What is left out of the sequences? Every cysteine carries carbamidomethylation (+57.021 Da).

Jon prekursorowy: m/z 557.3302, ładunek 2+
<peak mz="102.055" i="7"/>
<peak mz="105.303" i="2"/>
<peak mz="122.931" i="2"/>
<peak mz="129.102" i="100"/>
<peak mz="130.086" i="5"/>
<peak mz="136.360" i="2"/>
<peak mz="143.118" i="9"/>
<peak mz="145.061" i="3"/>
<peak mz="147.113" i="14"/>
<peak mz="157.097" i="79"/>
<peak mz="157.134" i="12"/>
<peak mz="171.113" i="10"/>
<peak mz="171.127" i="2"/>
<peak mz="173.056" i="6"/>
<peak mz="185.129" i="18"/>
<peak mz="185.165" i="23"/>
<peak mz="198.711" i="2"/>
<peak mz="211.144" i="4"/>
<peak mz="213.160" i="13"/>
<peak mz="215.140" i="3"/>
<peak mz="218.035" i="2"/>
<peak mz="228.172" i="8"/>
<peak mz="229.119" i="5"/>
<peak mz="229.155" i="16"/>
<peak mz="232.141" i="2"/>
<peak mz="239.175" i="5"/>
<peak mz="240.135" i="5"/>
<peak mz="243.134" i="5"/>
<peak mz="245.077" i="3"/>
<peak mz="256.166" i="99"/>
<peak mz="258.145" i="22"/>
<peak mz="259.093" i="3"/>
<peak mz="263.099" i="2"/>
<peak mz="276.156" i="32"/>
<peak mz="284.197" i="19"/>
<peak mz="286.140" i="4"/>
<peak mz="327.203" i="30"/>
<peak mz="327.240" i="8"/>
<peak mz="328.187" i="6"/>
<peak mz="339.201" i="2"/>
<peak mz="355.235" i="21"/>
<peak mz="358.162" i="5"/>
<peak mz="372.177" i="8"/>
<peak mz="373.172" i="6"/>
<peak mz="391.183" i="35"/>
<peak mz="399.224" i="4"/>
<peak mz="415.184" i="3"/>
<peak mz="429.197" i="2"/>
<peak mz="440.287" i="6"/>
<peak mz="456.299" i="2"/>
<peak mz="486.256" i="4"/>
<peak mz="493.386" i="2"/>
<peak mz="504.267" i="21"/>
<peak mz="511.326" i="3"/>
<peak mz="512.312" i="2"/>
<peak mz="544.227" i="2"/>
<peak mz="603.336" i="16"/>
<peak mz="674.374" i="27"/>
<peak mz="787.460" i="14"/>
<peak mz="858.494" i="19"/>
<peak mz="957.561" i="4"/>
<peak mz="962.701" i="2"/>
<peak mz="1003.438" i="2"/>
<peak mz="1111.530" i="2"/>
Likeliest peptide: (carb)-LVALAVIDEK
Conf.: 0.99
Could also be: none in contention
Modified residues: carbamylation on the N-terminus
Molecular formula: C50H88N12O16
Theoretical neutral mass: 1112.6441 Da
Precursor error: +1.5 ppm
Protein match: Protein disulfide-isomerase TMX3 (TMX3, Q96JJ7)
Species: Homo sapiens
Neutral mass: 1112.646 Da
Residues the ladder does not order: none
Fragment annotation:
<peak mz="102.055" i="7"/> <immonium E>
<peak mz="105.303" i="2"/> <?>
<peak mz="122.931" i="2"/> <?>
<peak mz="129.102" i="100"/> <a1+>
<peak mz="130.086" i="5"/> <y1-NH3+>
<peak mz="136.360" i="2"/> <?>
<peak mz="143.118" i="9"/> <int. VA-CO>
<peak mz="145.061" i="3"/> <?>
<peak mz="147.113" i="14"/> <y1+>
<peak mz="157.097" i="79"/> <b1+>
<peak mz="157.134" i="12"/> <int. AL-CO>
<peak mz="171.113" i="10"/> <int. VA>
<peak mz="171.127" i="2"/> <?>
<peak mz="173.056" i="6"/> <?>
<peak mz="185.129" i="18"/> <int. AL>
<peak mz="185.165" i="23"/> <int. VI-CO>
<peak mz="198.711" i="2"/> <?>
<peak mz="211.144" i="4"/> <?>
<peak mz="213.160" i="13"/> <int. VI>
<peak mz="215.140" i="3"/> <?>
<peak mz="218.035" i="2"/> <?>
<peak mz="228.172" i="8"/> <a2+>
<peak mz="229.119" i="5"/> <int. ID>
<peak mz="229.155" i="16"/> <?>
<peak mz="232.141" i="2"/> <?>
<peak mz="239.175" i="5"/> <?>
<peak mz="240.135" i="5"/> <?>
<peak mz="243.134" i="5"/> <?>
<peak mz="245.077" i="3"/> <int. DE>
<peak mz="256.166" i="99"/> <b2+>
<peak mz="258.145" i="22"/> <y2-H2O+>
<peak mz="259.093" i="3"/> <?>
<peak mz="263.099" i="2"/> <?>
<peak mz="276.156" i="32"/> <y2+>
<peak mz="284.197" i="19"/> <int. VAL>
<peak mz="286.140" i="4"/> <?>
<peak mz="327.203" i="30"/> <b3+>
<peak mz="327.240" i="8"/> <?>
<peak mz="328.187" i="6"/> <int. VID>
<peak mz="339.201" i="2"/> <?>
<peak mz="355.235" i="21"/> <int. VALA>
<peak mz="358.162" i="5"/> <int. IDE>
<peak mz="372.177" i="8"/> <?>
<peak mz="373.172" i="6"/> <y3-H2O+>
<peak mz="391.183" i="35"/> <y3+>
<peak mz="399.224" i="4"/> <int. AVID>
<peak mz="415.184" i="3"/> <?>
<peak mz="429.197" i="2"/> <?>
<peak mz="440.287" i="6"/> <b4+>
<peak mz="456.299" i="2"/> <?>
<peak mz="486.256" i="4"/> <y4-H2O+>
<peak mz="493.386" i="2"/> <?>
<peak mz="504.267" i="21"/> <y4+>
<peak mz="511.326" i="3"/> <b5+>
<peak mz="512.312" i="2"/> <?>
<peak mz="544.227" i="2"/> <?>
<peak mz="603.336" i="16"/> <y5+>
<peak mz="674.374" i="27"/> <y6+>
<peak mz="787.460" i="14"/> <y7+>
<peak mz="858.494" i="19"/> <y8+>
<peak mz="957.561" i="4"/> <y9+>
<peak mz="962.701" i="2"/> <?>
<peak mz="1003.438" i="2"/> <?>
<peak mz="1111.530" i="2"/> <?>

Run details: Sample source (organism): Homo sapiens. Experimental condition: clinical group: histologically normal; time: adult; material: CD4+ T cells; extract: basic reversed-phase peptide fractionation; method: basic reversed-phase fractionation, LTQ Orbitrap Velos; fraction: 19. For digestion, trypsin was used. Fragmentation = HCD.